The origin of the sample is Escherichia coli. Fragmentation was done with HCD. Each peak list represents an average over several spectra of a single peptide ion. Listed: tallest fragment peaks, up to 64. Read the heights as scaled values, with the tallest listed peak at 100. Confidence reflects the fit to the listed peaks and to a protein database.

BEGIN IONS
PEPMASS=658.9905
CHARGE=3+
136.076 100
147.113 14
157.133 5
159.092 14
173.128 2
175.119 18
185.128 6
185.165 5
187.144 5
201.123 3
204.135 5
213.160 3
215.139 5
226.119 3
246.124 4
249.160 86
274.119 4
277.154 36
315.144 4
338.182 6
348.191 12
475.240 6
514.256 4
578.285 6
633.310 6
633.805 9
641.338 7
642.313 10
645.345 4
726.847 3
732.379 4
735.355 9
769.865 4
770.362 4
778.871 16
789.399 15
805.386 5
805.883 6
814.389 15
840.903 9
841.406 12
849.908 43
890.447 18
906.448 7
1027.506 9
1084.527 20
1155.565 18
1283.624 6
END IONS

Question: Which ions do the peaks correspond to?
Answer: {"175.119": "y1", "338.182": "y2", "475.240": "y3", "645.345": "y5", "732.379": "y6", "789.399": "y7", "890.447": "y8", "1027.506": "y9", "514.256": "y9 2+", "1084.527": "y10", "1155.565": "y11", "578.285": "y11 2+", "1283.624": "y12", "642.313": "y12 2+", "735.355": "y13 2+", "778.871": "y14 2+", "814.389": "y15 2+", "849.908": "y16 2+", "906.448": "y17 2+", "277.154": "b2", "348.191": "b3", "633.310": "y12-H2O 2+", "633.805": "y12-NH3 2+", "726.847": "y13-NH3 2+", "769.865": "y14-H2O 2+", "770.362": "y14-NH3 2+", "805.386": "y15-H2O 2+", "805.883": "y15-NH3 2+", "840.903": "y16-H2O 2+", "249.160": "a2", "157.133": "internal-LA-CO", "185.128": "internal-LA", "246.124": "internal-SW-CO", "274.119": "internal-SW", "315.144": "internal-WQ", "136.076": "immonium Y", "159.092": "immonium W", "841.406": "y16-H2O 2+ iso1"}

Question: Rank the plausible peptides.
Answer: YLAASWQAGHTGSGLHYR (0.99)

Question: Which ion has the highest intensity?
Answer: m/z 136.076: immonium Y, the immonium ion of tyrosine.